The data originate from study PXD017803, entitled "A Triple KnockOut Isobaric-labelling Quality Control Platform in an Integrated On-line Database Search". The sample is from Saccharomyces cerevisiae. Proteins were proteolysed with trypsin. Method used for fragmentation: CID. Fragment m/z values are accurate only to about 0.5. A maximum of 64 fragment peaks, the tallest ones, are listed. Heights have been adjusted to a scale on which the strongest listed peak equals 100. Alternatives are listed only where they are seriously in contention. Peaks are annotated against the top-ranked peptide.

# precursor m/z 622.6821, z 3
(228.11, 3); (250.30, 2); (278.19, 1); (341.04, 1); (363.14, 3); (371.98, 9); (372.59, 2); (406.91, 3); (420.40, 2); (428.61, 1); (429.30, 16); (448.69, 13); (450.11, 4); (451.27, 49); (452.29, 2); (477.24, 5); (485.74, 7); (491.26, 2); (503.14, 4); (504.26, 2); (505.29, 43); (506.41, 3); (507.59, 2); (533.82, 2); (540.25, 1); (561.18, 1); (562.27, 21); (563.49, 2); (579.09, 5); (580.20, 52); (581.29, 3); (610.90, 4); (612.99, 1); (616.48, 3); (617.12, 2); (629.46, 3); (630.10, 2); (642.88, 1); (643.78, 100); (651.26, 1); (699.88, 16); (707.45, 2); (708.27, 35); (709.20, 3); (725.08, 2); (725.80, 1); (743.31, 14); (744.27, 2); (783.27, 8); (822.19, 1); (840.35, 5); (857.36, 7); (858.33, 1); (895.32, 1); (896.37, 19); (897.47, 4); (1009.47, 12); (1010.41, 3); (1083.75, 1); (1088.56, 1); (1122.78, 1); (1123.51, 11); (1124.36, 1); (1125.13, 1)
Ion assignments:
| m/z | ion |
|---|---|
| 451.27 | y1 +K[iTRAQ8plex] |
| 580.20 | y2 +E |
| 743.31 | y3 +Y |
| 371.98 | y3^2 |
| 857.36 | y4 +N |
| 429.30 | y4^2 |
| 485.74 | y5^2 +L |
| 783.27 | b3 +[iTRAQ8plex]-WEY |
| 896.37 | b4 +L |
| 448.69 | b4^2 |
| 1009.47 | b5 +L |
| 505.29 | b5^2 |
| 1123.51 | b6 +N |
| 643.78 | b7^2 +Y |
| 708.27 | b8^2 +E |
| 840.35 | y4-NH3 |
| 562.27 | b6^2 or y2-H2O |
| 452.29 | y1 isotope |
| 581.29 | y2 isotope |
| 744.27 | y3 isotope |
| 858.33 | y4 isotope |
| 897.47 | b4 isotope |
| 1010.41 | b5 isotope |
| 1124.36 | b6 isotope |
ID: [iTRAQ8plex]-WEYLLNYEK[iTRAQ8plex] [99%]
Modified residues: an iTRAQ 8-plex tag on the N-terminus and an iTRAQ 8-plex tag on K9
Chemical formula: C75[13C]14H132N18[15N]2O23
Mass error: +3.2 ppm
Matched intensity: 82%
Bonds covered: 6 of 8
Organism: Saccharomyces cerevisiae